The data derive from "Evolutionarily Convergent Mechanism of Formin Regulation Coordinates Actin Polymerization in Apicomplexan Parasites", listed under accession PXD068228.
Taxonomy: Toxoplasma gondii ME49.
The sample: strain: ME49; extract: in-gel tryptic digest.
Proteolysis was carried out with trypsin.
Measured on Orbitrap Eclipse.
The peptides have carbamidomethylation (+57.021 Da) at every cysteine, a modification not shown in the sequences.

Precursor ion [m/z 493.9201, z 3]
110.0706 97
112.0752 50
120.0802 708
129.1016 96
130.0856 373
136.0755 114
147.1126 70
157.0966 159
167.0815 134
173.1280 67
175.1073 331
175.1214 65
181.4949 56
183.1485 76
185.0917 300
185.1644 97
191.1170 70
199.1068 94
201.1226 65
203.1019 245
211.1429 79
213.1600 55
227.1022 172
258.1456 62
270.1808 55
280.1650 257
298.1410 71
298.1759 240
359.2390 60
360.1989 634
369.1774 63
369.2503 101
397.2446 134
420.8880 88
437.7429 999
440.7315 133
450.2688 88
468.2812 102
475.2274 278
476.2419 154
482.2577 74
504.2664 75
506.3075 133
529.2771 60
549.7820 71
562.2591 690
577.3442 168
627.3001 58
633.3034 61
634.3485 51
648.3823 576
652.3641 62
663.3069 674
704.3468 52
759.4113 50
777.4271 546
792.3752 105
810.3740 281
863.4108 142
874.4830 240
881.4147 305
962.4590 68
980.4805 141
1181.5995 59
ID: TTPSIVAFTSDGQR, very strong
PTMs: none; Chemical formula: C63H102N18O23; Theoretical neutral mass: 1478.7365 Da; Bond coverage: 9 of 13; Taxon: Toxoplasma gondii; Residues the ladder does not order: P3-I5, G12-Q13
Assignments:
110.0706 97 none
112.0752 50 none
120.0802 708 F immonium
129.1016 96 none
130.0856 373 none
136.0755 114 none
147.1126 70 none
157.0966 159 none
167.0815 134 none
173.1280 67 internal SI-CO
175.1073 331 a2
175.1214 65 y1
181.4949 56 none
183.1485 76 none
185.0917 300 b2-H2O
185.1644 97 internal IV-CO
191.1170 70 none
199.1068 94 internal TP
201.1226 65 internal SI
203.1019 245 b2
211.1429 79 none
213.1600 55 internal IV
227.1022 172 none
258.1456 62 none
270.1808 55 none
280.1650 257 internal PSI-H2O
298.1410 71 none
298.1759 240 internal PSI
359.2390 60 none
360.1989 634 y3
369.1774 63 b4-H2O
369.2503 101 none
397.2446 134 internal PSIV
420.8880 88 none
437.7429 999 none
440.7315 133 none
450.2688 88 none
468.2812 102 internal PSIVA
475.2274 278 y4
476.2419 154 none
482.2577 74 b5-H2O
504.2664 75 none
506.3075 133 none
529.2771 60 none
549.7820 71 none
562.2591 690 y5
577.3442 168 none
627.3001 58 none
633.3034 61 none
634.3485 51 none
648.3823 576 none
652.3641 62 b7-H2O
663.3069 674 y6
704.3468 52 none
759.4113 50 none
777.4271 546 none
792.3752 105 y7-H2O
810.3740 281 y7
863.4108 142 y8-H2O
874.4830 240 none
881.4147 305 y8
962.4590 68 y9-H2O
980.4805 141 y9
1181.5995 59 none